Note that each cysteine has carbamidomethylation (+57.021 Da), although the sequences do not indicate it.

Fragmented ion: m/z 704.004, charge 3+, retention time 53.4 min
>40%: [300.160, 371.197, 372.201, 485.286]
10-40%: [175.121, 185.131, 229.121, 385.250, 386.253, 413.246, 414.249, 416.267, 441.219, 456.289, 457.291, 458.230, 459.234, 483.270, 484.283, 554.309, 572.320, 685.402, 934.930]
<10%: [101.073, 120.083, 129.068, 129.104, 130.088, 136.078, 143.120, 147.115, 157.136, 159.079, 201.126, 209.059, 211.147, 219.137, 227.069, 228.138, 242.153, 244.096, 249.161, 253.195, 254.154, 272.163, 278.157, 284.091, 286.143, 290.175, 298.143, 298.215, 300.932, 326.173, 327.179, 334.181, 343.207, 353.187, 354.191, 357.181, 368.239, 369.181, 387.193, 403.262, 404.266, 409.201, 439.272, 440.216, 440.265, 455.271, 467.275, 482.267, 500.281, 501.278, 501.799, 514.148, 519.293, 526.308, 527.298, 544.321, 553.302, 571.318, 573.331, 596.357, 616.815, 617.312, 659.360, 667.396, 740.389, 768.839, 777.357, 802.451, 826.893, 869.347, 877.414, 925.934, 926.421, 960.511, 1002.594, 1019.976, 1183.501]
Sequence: AGIN[Deamidated]TVQELADKSEEDMMK - fairly high
Modified residues: deamidation on N4
Formula: C86H144N22O35S2
Matched intensity: 10%
Backbone bonds with an ion: 11 of 18
Protein: DNA-directed RNA polymerase subunit alpha (rpoA, A0A1D2KUK9)
Species: Brochothrix thermosphacta
Precursor neutral mass: 2108.990 Da
What each peak is:
mz,ion
147.115,y1
278.157,y2
409.201,y3
869.347,y7
1183.501,y10
777.357,y13^2+
826.893,y14^2+
877.414,y15^2+
934.930,y16^2+
1019.976,y18^2+
129.068,b2
242.153,b3
357.181,b4
458.230,b5
129.104,y1-H2O
130.088,y1-NH3
768.839,y13-NH3^2+
925.934,y16-H2O^2+
926.421,y16-NH3^2+
440.216,b5-H2O
101.073,a2

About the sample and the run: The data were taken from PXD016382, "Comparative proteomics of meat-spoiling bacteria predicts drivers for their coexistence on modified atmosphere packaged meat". The sample: material: bacterial cells; medium: meat simulation medium; time: exponential growth phase. Digestion was done with trypsin. The spectra come from Q Exactive HF-X, and fragmentation was by HCD.